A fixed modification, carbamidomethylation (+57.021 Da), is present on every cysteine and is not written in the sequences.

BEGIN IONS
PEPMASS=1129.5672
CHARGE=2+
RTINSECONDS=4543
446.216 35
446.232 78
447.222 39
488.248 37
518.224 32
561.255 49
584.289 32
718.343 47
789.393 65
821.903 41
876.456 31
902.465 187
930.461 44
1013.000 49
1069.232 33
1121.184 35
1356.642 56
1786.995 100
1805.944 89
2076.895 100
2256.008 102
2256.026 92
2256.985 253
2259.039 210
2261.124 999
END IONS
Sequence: TKEMLDALPSLEGQLADPDSK [fairly confident, 90%]
Formula: C96H160N24O36S | Calculated monoisotopic mass: 2257.1148 Da | Explained intensity: 21% | Bonds covered: 7 of 20 | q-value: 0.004
Peak labels:
446.232	y4
561.255	y5
930.461	y9
1356.642	y13
718.343	b6
789.393	b7
902.465	b8
1013.000	b19++
876.456	y17-NH3++

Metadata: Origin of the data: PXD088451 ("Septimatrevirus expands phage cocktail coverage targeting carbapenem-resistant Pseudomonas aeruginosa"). Digestion protease: trypsin. MS/MS acquired on timsTOF HT.